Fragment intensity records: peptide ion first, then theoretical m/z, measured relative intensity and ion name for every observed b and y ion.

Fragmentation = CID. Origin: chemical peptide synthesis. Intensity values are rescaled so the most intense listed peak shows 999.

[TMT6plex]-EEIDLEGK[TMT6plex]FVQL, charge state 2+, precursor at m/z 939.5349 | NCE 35
359.229 80 y3
488.255 190 b2
601.339 100 b3
686.890 350 b8 2+
695.911 20 y10 2+
716.366 739 b4
760.432 719 y11 2+
809.958 999 b10 2+
829.450 150 b5
863.555 50 y5
873.988 839 b11 2+
920.577 330 y6
958.493 270 b6
1015.515 40 b7
1049.619 120 y7
1162.703 490 y8
1277.730 150 y9
1372.772 40 b8
1390.814 100 y10
1519.841 80 b9
1618.909 20 b10

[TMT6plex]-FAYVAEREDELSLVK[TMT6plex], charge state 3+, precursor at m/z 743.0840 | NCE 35
376.276 210 y1
377.239 90 b1
448.276 70 b2
475.344 140 y2
533.798 70 b7 2+
588.428 90 y3
598.319 50 b8 2+
611.339 60 b3
655.833 999 b9 2+
659.382 230 y9 2+
675.460 170 y4
710.407 110 b4
720.354 270 b10 2+
723.904 20 y10 2+
759.422 40 y11 2+
776.896 60 b11 2+
781.445 90 b5
788.544 200 y5
808.956 70 y12 2+
820.412 120 b12 2+
876.954 140 b13 2+
890.488 120 y13 2+
910.487 150 b6
917.587 370 y6
926.488 300 b14 2+
1032.614 30 y7
1161.656 30 y8
1310.658 30 b9
1552.785 20 b11

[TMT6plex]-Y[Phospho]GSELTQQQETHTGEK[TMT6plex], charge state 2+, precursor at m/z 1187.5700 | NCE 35
376.276 509 y1
473.200 170 b1
505.318 110 y2
530.221 80 b2
562.340 669 y3
617.253 100 b3
643.831 30 y9 2+
663.387 659 y4
707.860 30 y10 2+
746.296 519 b4
758.384 50 y11 2+
800.446 609 y5
814.926 80 y12 2+
856.380 60 b12 2+
859.380 579 b5
879.447 130 y13 2+
901.494 999 y6
922.963 30 y14 2+
935.414 110 b14 2+
951.474 170 y15 2+
960.428 140 b6
999.936 130 b15 2+
1030.537 639 y7
1088.486 380 b7
1158.595 559 y8
1216.545 609 b8
1286.654 270 y9
1344.603 440 b9
1414.712 370 y10
1473.646 669 b10
1515.760 609 y11
1574.694 70 b11
1628.844 500 y12
1711.753 220 b12
1757.887 120 y13
1812.800 50 b13
1844.919 60 y14
1869.822 60 b14
1901.940 230 y15
1998.864 500 b15

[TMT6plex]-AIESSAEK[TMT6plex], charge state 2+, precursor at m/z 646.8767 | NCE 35
301.207 646 b1
375.713 176 y5 2+
376.276 999 y1
414.291 588 b2
505.318 353 y2
543.334 940 b3
576.355 353 y3
630.366 588 b4
663.387 294 y4
717.398 235 b5
750.419 940 y5
788.435 235 b6
879.462 881 y6
917.478 529 b7
992.546 705 y7

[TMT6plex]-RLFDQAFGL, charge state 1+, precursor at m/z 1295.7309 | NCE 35
386.271 20 b1
499.355 10 b2
646.424 50 b3
761.451 999 b4
889.509 50 b5
960.546 20 b6
1107.615 40 b7
1164.636 50 b8

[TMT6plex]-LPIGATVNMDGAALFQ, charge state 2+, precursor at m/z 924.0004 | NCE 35
294.145 92 y2
343.254 112 b1
407.229 51 y3
440.307 10 b2
478.266 41 y4
549.303 20 y5
553.391 122 b3
606.325 10 y6
610.413 20 b4
681.450 133 b5
721.352 999 y7
782.497 71 b6
852.392 82 y8
881.566 255 b7
966.435 153 y9
995.609 61 b8
1065.503 31 y10
1126.649 71 b9
1166.551 61 y11
1237.588 10 y12
1241.676 51 b10
1294.610 102 y13
1298.698 20 b11
1369.735 133 b12
1440.772 153 b13
1504.746 143 y15
1553.856 245 b14
1700.924 41 b15

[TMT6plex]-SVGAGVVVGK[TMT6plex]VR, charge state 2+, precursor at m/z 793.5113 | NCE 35
274.187 24 y2
317.202 404 b1
416.271 357 b2
443.805 24 y6 2+
473.292 761 b3
521.850 24 y8 2+
544.329 369 b4
557.369 24 y9 2+
585.880 119 y10 2+
601.351 345 b5
631.445 59 y3
635.414 262 y11 2+
656.921 250 b10 2+
688.467 440 y4
700.419 820 b6
706.456 416 b11 2+
787.535 285 y5
799.488 226 b7
886.604 701 y6
898.556 321 b8
955.577 36 b9
985.672 143 y7
1042.693 583 y8
1113.731 535 y9
1170.752 999 y10
1269.820 416 y11
1312.835 119 b10
1411.904 392 b11

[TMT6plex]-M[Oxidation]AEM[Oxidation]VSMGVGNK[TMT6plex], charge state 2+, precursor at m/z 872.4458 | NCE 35
376.276 644 y1
377.206 233 b1
417.739 22 y6 2+
448.243 111 b2
461.255 22 y7 2+
490.319 166 y2
510.789 22 y8 2+
547.340 999 y3
577.285 400 b3
584.307 44 y9 2+
646.409 311 y4
648.828 44 y10 2+
684.347 78 y11 2+
703.430 644 y5
724.321 211 b4
823.389 988 b5
834.471 522 y6
910.421 166 b6
921.503 888 y7
1020.571 289 y8
1041.462 233 b7
1098.483 178 b8
1167.606 389 y9
1197.552 411 b9
1254.573 100 b10
1296.649 233 y10
1367.686 555 y11
1368.616 366 b11

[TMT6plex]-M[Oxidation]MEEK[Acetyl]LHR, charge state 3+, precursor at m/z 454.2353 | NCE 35
156.593 120 y2 2+
175.119 440 y1
213.135 170 y3 2+
298.187 370 y4 2+
312.178 789 y2
362.709 320 y5 2+
377.206 140 b1
425.262 999 y3
427.230 939 y6 2+
468.722 240 b5 2+
492.750 20 y7 2+
508.246 390 b2
525.264 40 b6 2+
593.794 799 b7 2+
595.367 889 y4
637.289 460 b3
724.410 110 y5
766.331 200 b4
853.453 30 y6

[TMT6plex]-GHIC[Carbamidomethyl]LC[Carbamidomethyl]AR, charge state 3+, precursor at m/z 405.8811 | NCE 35
175.119 60 y1
212.629 80 b2 2+
246.156 80 y2
260.139 10 y4 2+
269.171 80 b3 2+
287.192 30 b1
340.154 160 y5 2+
349.186 370 b4 2+
424.251 999 b2
485.744 30 b6 2+
519.271 559 y4
521.262 60 b7 2+
537.335 160 b3
679.301 509 y5
792.385 30 y6